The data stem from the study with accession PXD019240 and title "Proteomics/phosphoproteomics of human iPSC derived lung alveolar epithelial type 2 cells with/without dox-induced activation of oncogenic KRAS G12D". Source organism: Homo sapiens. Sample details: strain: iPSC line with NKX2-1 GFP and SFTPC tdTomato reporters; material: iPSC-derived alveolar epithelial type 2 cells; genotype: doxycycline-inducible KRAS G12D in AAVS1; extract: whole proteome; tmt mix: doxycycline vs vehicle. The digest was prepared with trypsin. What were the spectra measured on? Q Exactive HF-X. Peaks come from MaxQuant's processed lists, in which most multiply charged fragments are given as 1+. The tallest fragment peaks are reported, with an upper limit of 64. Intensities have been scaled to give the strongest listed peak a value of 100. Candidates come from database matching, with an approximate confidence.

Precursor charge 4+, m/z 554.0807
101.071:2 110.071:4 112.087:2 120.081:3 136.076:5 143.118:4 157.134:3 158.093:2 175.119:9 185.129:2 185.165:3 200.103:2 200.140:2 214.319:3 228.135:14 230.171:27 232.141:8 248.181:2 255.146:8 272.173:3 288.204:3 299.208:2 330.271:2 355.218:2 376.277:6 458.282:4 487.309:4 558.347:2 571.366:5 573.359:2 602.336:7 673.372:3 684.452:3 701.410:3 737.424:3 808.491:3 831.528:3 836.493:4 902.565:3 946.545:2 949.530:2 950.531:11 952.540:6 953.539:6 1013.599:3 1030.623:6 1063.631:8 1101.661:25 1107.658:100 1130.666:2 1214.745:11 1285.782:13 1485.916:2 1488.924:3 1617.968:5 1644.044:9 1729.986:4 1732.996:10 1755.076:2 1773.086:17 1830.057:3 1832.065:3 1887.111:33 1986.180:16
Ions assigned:
immonium Q 101.07
immonium R-NH3 112.09
y1-NH3 158.09
y1 175.12
a3 200.14
b3 228.14
whole tag 230.17
y2 232.14
EK(tmt)A internal 558.35
DEK(tmt) internal 602.34
DEK(tmt)A internal 673.37
y4-NH3 701.41
y5 831.53
y6 902.57
y7-NH3 1013.60
y7 1030.62
y8 1101.66
y9 1214.75
y10 1285.78
y13 1887.11
y14 1986.18
Match: GGLVDEK(tmt)ALAQALK(tmt)EGR, 99%
PTMs: a TMT 6/10/11-plex tag on K7 and a TMT 6/10/11-plex tag on K14
Error: -0.4 ppm
Explained intensity: 41%
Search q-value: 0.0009
Observed mass: 2212.294 Da
Order taken from the database: G1-L3, D5-K7, L13-E15